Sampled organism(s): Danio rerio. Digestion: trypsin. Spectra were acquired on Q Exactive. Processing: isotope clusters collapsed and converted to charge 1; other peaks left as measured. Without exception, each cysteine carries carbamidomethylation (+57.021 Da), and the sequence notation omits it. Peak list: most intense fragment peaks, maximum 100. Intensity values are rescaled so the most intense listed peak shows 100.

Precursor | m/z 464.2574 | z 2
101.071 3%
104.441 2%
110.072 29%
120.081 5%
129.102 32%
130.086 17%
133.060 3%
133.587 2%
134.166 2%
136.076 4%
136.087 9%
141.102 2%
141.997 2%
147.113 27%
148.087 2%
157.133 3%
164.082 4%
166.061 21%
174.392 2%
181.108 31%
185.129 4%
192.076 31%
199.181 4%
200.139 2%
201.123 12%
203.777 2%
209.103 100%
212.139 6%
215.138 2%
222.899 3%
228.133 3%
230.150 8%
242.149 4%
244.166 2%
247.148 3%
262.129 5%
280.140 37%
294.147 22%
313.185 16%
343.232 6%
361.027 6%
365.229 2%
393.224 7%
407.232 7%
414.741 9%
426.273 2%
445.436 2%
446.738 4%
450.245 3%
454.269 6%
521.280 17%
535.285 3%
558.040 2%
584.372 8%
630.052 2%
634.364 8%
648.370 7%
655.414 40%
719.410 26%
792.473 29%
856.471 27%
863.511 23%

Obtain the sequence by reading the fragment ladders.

Precursor record: m/z 464.2574 | charge 2+ | neutral mass 926.500 Da.

y ladder (C-terminus first), start = water + proton (19.018):
y1 147.113: +128.095 = K
y2 294.147: +147.034 = M(+15.99)
y3 407.232: +113.085 = L/I
y4 535.285: +128.053 = Q
y5 648.370: +113.085 = L/I
y6 719.410: +71.040 = A
y7 856.471: +137.061 = H
Between the last y ion and the whole peptide (MH+): 71.04 = A

The b-ion series, read from the N-terminus, with a start of 1.007 (one proton):
b2 209.103: +208.096 = a mass that would fit A + H
b3 280.140: +71.037 = A
b4 393.224: +113.084 = L/I
b5 521.280: +128.056 = Q
b6 634.364: +113.084 = L/I
MH+ minus water minus the last b ion: 275.13 = a mass that would fit F + Q, or K + M(+15.99)

Record: peptide AHAIQIM[Oxidation]K, matched; mass 926.501 Da, calculated. Telling L from I takes more than these masses.

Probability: 99%
Fragment assignments: 101.071 (immonium Q), 110.072 (immonium H), 129.102 (y1-H2O), 130.086 (y1-NH3), 147.113 (y1), 157.133 (internal-AI-CO), 181.108 (a2), 185.129 (internal-AI), 209.103 (b2), 230.150 (y2-CH4SO), 242.149 (internal-IQ), 262.129 (b3-H2O), 280.140 (b3), 294.147 (y2), 313.185 (internal-AIQ), 343.232 (y3-CH4SO), 365.229 (a4), 393.224 (b4), 407.232 (y3), 426.273 (internal-AIQI), 450.245 (internal-HAIQ), 521.280 (b5), 535.285 (y4), 584.372 (y5-CH4SO), 634.364 (b6), 648.370 (y5), 655.414 (y6-CH4SO), 719.410 (y6), 792.473 (y7-CH4SO), 856.471 (y7)